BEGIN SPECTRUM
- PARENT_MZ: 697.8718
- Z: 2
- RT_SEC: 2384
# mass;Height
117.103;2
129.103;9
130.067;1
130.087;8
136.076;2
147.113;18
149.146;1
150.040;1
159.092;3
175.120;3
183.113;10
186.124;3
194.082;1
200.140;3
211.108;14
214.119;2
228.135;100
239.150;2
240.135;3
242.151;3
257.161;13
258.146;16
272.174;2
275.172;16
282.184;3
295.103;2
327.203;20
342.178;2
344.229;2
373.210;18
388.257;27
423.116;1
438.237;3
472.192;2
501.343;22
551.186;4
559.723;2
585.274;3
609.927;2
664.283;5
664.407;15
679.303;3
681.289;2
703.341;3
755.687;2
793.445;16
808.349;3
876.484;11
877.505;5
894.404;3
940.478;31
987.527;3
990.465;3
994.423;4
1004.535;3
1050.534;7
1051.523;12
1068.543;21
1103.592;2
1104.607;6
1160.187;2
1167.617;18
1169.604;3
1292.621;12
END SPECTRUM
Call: LNVQM(ox)EYLLQK (very high, 99%)
Mods: oxidation on M5
Molecular formula: C62H103N15O19S
Monoisotopic mass: 1393.7275 Da
Explained intensity: 77%
Bond coverage: 9 of 10
Source protein: Thyroid transcription factor 1-associated protein 26 (CCDC59, Q9P031)
Location: 226-236
Organism: Homo sapiens
Residues the ladder does not order: L1-N2
Peaks accounted for:
228.135: b2
940.478: y7
388.257: y3
501.343: y4
1068.543: y8
327.203: b3
147.113: y1
1167.617: y9
258.146: y2-NH3
793.445: y6
275.172: y2
664.407: y5
211.108: b2-NH3
257.161: y2-H2O
1051.523: y8-NH3
876.484: y7-CH4SO
129.103: y1-H2O
130.087: y1-NH3
1050.534: y8-H2O
990.465: b8-NH3
242.151: internal-LQ
186.124: internal-NV-CO
585.274: b5-NH3
894.404: b7
438.237: b4-NH3
200.140: a2
136.076: immonium Y
342.178: internal-NVQ
214.119: internal-NV

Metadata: Sample: Homo sapiens. Peptides were fragmented with HCD.